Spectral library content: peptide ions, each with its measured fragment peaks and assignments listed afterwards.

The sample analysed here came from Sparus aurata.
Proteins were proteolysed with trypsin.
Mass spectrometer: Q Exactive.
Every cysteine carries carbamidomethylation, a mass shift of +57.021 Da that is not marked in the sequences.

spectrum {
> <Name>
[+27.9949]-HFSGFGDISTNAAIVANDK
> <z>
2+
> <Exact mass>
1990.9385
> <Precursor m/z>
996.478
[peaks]
(1646.17,23),
(1546.73,25),
(1334.59,25),
(1257.20,21),
(1191.52,28),
(1128.55,24),
(1105.56,25),
(1103.57,46) (y11),
(988.47,27),
(977.49,22),
(889.38,32) (b8),
(801.44,23) (y8),
(776.30,67) (b7),
(669.95,21),
(659.37,25) (y6),
(655.20,23),
(631.77,36) (b12(2+)),
(546.29,69) (y5),
(486.76,23),
(457.18,55) (b4),
(447.22,82) (y4),
(439.17,54) (b4-18),
(428.39,21),
(400.16,21) (b3),
(376.18,37) (y3),
(339.55,20),
(313.13,37) (b2),
(306.24,19),
(262.14,21) (y2),
(235.21,19),
(223.89,21),
(196.55,21),
(190.95,17),
(166.06,100) (b1),
(159.05,17)
}
Confidence: 90%

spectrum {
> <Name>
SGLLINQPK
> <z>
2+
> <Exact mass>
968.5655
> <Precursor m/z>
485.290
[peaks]
(820.44,7),
(784.03,7),
(664.92,7),
(599.35,16) (y5),
(549.48,7),
(524.54,8),
(442.26,7),
(355.20,7) (y3-17),
(318.27,8),
(299.14,13),
(258.14,15) (b3),
(244.17,18) (y2),
(235.11,13),
(211.82,7),
(209.93,7),
(205.47,7),
(199.18,10),
(196.56,8),
(159.08,7),
(145.06,6) (b2),
(144.40,7),
(143.12,7),
(140.89,6),
(139.78,6),
(136.08,34),
(130.93,7),
(122.67,6),
(120.08,8),
(110.07,9),
(106.41,7),
(105.78,6),
(99.86,7),
(99.56,6),
(92.29,7),
(87.36,6),
(86.10,100) (imm(L/I)),
(84.08,8) (imm(K-17)),
(84.04,9) (imm(Q-17)),
(83.43,7),
(80.97,7),
(74.97,6),
(72.08,10),
(70.76,7),
(70.07,15) (imm(P))
}
Confidence: 95%